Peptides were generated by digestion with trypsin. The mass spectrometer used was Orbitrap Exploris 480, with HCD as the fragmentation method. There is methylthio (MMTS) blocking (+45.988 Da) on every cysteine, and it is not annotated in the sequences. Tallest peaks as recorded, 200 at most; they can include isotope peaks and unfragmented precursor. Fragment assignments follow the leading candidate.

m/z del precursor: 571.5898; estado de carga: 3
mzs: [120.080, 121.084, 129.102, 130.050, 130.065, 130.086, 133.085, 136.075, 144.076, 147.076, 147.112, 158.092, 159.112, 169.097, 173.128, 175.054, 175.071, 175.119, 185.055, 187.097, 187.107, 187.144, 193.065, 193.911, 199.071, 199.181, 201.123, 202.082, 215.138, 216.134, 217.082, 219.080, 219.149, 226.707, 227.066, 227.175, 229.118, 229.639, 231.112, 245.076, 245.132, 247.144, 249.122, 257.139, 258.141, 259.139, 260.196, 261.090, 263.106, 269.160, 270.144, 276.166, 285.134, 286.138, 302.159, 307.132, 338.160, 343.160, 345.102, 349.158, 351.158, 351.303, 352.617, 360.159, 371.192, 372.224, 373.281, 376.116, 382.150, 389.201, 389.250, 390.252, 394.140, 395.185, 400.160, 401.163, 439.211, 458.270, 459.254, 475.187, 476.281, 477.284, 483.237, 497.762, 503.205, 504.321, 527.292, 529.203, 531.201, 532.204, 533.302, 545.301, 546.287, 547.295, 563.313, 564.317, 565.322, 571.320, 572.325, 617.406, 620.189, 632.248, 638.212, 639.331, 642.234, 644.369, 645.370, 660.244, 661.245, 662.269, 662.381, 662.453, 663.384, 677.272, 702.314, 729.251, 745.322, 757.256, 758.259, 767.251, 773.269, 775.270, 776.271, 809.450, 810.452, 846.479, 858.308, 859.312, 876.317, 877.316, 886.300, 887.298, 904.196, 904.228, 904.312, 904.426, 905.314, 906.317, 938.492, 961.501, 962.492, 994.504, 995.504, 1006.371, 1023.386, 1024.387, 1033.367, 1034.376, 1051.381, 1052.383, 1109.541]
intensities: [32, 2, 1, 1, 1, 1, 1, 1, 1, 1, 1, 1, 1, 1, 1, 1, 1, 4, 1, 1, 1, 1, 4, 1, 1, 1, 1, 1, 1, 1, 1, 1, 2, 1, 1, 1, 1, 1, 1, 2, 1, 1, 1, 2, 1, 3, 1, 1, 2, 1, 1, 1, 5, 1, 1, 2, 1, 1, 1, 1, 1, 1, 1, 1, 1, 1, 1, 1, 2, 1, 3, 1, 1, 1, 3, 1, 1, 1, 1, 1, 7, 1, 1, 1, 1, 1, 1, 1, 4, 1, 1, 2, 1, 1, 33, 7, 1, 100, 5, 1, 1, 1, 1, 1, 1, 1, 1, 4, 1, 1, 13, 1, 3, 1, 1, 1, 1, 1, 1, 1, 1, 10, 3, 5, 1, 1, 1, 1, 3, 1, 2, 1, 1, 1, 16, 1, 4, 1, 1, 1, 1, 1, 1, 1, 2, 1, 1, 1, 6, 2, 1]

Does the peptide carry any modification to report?
None.

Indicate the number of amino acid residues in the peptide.
It contains 14 residues.

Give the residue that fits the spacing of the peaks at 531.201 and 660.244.
A gap of 129.043 fits glutamate (E), residue mass 129.043.

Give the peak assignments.
563.313 y5; 120.080 Imm-F; 904.312 b7; 662.381 y6; 775.270 b6; 476.281 y4; 564.317 y5 iso1; 1051.381 b8; 285.134 b2; 809.450 y7; 905.314 b7 iso1; 175.119 y1; 660.244 b5; 531.201 b4; 663.384 y6 iso1; 259.139 y2-NH3; 400.160 b3; 876.317 a7; 776.271 b6 iso1; 389.250 y3; 219.149 internal-FV-CO; 245.076 internal-ED; 257.139 a2; 1052.383 b8 iso1; 1023.386 a8; 886.300 b7-H2O; 121.084 Imm-F iso1; 545.301 y5-H2O; 382.150 b3-H2O; 757.256 b6-H2O; 276.166 y2; 661.245 b5 iso1; 810.452 y7 iso1; 644.369 y6-H2O; 877.316 a7 iso1; 1024.387 a8 iso1; 215.138 internal-IT; 1033.367 b8-H2O; 187.107 internal-VS; 906.317 b7 iso2; 938.492 y8; 503.205 a4; 477.284 y4 iso1; 532.204 b4 iso1; 389.201 internal-SSIT; 173.128 internal-SI-CO; 158.092 y1-NH3; 201.123 internal-SI; 227.066 internal-ED-H2O; 632.248 a5; 229.639 y4-H2O^2; 247.144 internal-FV; 546.287 y5-NH3; 175.071 internal-SS; 187.144 internal-IT-CO; 147.076 internal-SS-CO; 758.259 b6-H2O iso1; 565.322 y5 iso2; 169.097 internal-VS-H2O; 376.116 internal-DME; 286.138 b2 iso1; 390.252 y3 iso1; 159.112 internal-VS-CO; 645.370 y6-H2O iso1; 401.163 b3 iso1; 1034.376 b8-H2O iso1; 372.224 y3-NH3; 642.234 b5-H2O; 887.298 b7-H2O iso1; 261.090 internal-ME; 458.270 y4-H2O; 459.254 y4-NH3; 258.141 a2 iso1; 217.082 internal-ED-CO; 394.140 internal-FDM; 547.295 y5-NH3 iso1

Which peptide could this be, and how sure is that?
HFDMEDEFVSSITR, probability 0.99